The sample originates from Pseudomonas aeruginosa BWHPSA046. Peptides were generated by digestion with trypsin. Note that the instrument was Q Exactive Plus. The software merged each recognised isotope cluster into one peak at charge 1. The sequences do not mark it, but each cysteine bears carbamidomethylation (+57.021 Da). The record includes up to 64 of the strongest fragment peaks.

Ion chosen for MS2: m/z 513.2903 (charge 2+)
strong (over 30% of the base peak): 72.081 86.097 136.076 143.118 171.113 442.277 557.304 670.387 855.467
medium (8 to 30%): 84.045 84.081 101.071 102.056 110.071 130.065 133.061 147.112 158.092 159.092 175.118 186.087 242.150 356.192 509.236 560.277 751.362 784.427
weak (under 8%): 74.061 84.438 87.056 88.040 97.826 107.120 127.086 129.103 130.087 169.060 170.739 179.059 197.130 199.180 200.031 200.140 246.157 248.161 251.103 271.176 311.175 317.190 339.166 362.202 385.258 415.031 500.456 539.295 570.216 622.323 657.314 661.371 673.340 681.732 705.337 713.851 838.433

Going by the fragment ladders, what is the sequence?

Precursor neutral mass is 1024.566 Da (m/z 513.2903, charge state 2+).

Stepping through the y ions from the C-terminus, beginning from water plus a proton (19.018):
y1 175.118: +156.100 = R
y3 385.258: +210.140 = a gap, perhaps L/I + P
y4 442.277: +57.019 = G
y5 557.304: +115.027 = possibly D
y6 670.387: +113.083 = L/I
y7 784.427: +114.040 = N
y8 855.467: +71.040 = A
Last y ion to whole peptide (MH+): 170.11 = a gap, perhaps A + V, or G + L/I

b series, read from the N-terminus, starting from a proton (1.007):
b2 171.113: +170.106 = a gap, perhaps A + V, or G + L/I
b3 242.150: +71.037 = A
b4 356.192: +114.042 = N

What the steps support is <170.106>ANL<115.027>G<210.140>R; they leave the rest open. L = Leu or Ile.

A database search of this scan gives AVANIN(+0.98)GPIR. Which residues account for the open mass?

- AV: calculated 170.106, observed 170.106
- N(+0.98): calculated 115.027, observed 115.027
- PI: calculated 210.137, observed 210.140
The whole peptide comes to 1024.567 Da, against 1024.566 measured.

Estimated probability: 0.99
What each peak is: 72.081 = immonium V | 86.097 = immonium L/I | 87.056 = immonium N | 143.118 = a2 | 158.092 = y1-NH3 | 171.113 = b2 | 175.118 = y1 | 186.087 = internal AN | 242.150 = b3 | 271.176 = y2-NH3 | 339.166 = b4-NH3 | 356.192 = b4 | 385.258 = y3 | 442.277 = y4 | 557.304 = y5 | 670.387 = y6 | 784.427 = y7 | 838.433 = y8-NH3 | 855.467 = y8